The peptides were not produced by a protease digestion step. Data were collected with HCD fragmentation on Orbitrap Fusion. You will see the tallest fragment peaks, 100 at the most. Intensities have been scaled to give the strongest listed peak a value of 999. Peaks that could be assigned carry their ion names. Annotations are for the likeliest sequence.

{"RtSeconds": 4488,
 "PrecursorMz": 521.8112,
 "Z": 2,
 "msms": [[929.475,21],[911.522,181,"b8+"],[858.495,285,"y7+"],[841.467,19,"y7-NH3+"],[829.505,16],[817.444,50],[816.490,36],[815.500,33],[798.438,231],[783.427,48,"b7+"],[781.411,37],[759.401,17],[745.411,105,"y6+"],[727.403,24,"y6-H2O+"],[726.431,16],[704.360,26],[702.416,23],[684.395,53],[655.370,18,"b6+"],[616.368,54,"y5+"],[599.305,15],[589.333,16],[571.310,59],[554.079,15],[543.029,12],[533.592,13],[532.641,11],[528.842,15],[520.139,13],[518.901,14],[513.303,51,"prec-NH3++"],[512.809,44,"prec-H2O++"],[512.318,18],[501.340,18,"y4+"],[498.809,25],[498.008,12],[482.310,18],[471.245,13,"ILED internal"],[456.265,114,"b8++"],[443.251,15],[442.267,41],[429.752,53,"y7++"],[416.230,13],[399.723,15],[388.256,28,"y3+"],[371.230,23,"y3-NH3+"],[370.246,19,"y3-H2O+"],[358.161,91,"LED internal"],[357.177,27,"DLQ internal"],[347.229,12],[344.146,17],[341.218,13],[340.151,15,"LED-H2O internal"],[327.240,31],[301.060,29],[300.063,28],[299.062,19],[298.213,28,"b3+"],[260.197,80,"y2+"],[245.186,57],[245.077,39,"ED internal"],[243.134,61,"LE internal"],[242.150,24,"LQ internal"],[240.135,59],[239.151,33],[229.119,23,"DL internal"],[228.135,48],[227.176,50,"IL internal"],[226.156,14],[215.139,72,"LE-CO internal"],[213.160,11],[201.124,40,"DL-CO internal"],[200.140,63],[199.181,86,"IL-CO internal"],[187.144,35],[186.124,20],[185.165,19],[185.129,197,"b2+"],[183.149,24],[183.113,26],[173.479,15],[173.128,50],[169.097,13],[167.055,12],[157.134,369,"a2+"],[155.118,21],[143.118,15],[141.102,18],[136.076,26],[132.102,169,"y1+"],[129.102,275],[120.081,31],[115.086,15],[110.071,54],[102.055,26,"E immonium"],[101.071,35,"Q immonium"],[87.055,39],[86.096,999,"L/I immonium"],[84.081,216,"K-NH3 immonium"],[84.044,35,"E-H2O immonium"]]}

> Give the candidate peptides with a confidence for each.
* AILEDLQKI (prob. 0.99)

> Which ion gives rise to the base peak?
At m/z 86.096 the ion is L/I immonium, which denotes the immonium ion of leucine or isoleucine.

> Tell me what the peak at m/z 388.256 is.
At m/z 388.256 the ion is y3+, which denotes the last 3 residues (QKI), charge 1+.

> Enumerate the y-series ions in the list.
y1, y2, y3, y4, y5, y6 and y7.

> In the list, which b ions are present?
b2, b3, b6, b7 and b8.